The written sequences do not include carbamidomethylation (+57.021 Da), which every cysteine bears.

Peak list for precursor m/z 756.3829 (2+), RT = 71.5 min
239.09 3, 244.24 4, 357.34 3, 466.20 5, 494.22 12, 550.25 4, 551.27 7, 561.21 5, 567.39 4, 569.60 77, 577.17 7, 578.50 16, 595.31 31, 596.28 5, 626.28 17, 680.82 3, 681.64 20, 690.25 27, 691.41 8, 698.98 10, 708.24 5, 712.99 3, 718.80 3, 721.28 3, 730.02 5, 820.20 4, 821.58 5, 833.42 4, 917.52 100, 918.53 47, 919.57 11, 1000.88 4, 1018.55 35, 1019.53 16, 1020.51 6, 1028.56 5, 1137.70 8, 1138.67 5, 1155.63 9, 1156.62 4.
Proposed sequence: DQLHTPEANAFLR
Confidence: 0.99
Calculated monoisotopic mass: 1510.7528 Da | Bonds covered: 5 of 12 | Source protein: Lysine--tRNA ligase, cytoplasmic (krs1, Q9UUE6) | Position in protein: 416-428 | Protein's organism: Schizosaccharomyces pombe | Order not fixed by the main ion series: P6-R13
Fragment annotation: 917.52 (y8); 1018.55 (y9); 1155.63 (y10); 578.50 (y10++); 698.98 (y12++); 244.24 (b2); 357.34 (b3); 494.22 (b4); 595.31 (b5); 1137.70 (y10-H2O); 569.60 (y10-H2O++); 577.17 (b5-H2O); 466.20 (a4); 567.39 (a5); 596.28 (b5 isotope); 918.53 (y8 isotope); 1019.53 (y9 isotope); 1156.62 (y10 isotope)

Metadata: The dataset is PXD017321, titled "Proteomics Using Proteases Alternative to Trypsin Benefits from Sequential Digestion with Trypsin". Sampled organism(s): Schizosaccharomyces pombe OY26. Conditions of this sample: strain: oy26; material: whole cell lysate; extract: in-gel digest with AspN. Enzyme: Asp-N. Instrument: LTQ Orbitrap Elite; fragmentation: CID. Fragment masses are of low resolution, good to about 0.5 m/z.